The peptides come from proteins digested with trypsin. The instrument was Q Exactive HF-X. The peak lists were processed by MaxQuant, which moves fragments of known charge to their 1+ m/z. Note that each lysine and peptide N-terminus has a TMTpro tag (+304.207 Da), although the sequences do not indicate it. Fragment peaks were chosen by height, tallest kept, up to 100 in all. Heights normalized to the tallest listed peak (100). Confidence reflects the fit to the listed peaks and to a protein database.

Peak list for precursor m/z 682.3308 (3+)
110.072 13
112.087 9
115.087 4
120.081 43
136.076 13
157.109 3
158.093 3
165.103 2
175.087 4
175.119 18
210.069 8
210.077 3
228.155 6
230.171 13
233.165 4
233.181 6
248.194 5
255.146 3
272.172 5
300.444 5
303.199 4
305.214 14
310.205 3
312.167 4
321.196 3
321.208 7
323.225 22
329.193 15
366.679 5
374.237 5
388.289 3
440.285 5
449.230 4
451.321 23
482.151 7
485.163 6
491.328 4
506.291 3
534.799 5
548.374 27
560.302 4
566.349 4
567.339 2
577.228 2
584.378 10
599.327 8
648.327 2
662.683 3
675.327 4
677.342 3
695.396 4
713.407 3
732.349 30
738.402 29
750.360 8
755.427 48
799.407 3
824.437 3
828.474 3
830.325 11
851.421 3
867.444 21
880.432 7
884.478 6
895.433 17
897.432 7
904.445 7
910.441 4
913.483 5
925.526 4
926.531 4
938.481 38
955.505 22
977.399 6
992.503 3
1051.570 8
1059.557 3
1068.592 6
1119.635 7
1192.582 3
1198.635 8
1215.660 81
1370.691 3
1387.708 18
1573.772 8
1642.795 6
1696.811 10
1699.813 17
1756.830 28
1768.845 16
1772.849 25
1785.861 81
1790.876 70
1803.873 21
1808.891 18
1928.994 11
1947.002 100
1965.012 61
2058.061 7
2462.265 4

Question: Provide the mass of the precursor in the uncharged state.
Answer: 2043.971 Da [(m/z − 1.00728) × 3].

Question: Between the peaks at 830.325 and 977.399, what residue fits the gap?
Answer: That is a gap of 147.074, so it matches phenylalanine (F) (residue mass 147.068).

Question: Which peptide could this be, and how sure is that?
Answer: S[Phospho]GEGDFLAEGGGVRGPR
Probability correct: 99%

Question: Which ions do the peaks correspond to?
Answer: 112.087 imm R-17, 120.081 imm F, 157.109 y1-18, 158.093 y1-17, 165.103 y3^2, 175.119 y1, 255.146 y2-17, 272.172 y2, 305.214 intact tag, 312.167 y3-17, 321.196 y6^2, 329.193 y3, 534.799 y11^2, 560.302 b3-98, 567.339 y5-17, 599.327 y12-18^2, 732.349 b5-98, 738.402 y8-17, 750.360 y15-17^2, 755.427 y8, 830.325 b5, 867.444 y9-17, 884.478 y9, 938.481 y10-17, 955.505 y10, 977.399 b6, 992.503 b7-98, 1051.570 y11-17, 1068.592 y11, 1192.582 b9-98, 1198.635 y12-17, 1215.660 y12, 1370.691 y14-17, 1387.708 y14, 1573.772 y16

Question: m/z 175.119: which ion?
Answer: m/z 175.119 represents y1, namely the last residue (R), charge 1+.

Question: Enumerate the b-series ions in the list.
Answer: b5 and b6.

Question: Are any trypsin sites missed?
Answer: 1 skipped, after R14.

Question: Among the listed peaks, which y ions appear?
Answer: y1, y2, y3, y6, y8, y9, y10, y11, y12, y14 and y16.